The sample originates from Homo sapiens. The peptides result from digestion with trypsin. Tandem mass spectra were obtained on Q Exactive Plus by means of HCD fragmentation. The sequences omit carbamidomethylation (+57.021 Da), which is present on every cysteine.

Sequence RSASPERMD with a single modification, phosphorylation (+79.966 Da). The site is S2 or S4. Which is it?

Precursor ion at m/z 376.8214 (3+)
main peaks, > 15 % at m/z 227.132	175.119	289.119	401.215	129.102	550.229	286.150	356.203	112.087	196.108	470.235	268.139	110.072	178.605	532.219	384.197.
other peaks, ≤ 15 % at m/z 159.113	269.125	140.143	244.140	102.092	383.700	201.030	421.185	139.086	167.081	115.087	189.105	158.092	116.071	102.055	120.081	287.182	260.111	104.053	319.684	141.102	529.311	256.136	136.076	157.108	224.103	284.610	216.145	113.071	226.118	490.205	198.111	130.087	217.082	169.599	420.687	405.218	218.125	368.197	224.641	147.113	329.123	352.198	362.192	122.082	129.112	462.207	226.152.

Site = S4; peptide = RSAS(+79.97)PERMD. b3^2 at 158.092 and b2 at 244.140 will fit S4 but will not fit S2.

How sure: confident
Peaks accounted for: {"102.055": "imm. E", "104.053": "imm. M", "112.087": "imm. R-NH3", "129.112": "a1", "158.092": "b3^2", "216.145": "a2", "244.140": "b2", "287.182": "a3", "383.700": "b7-H3PO4^2", "384.197": "b4-H3PO4", "421.185": "y3", "532.219": "y4-H2O", "550.229": "y4"}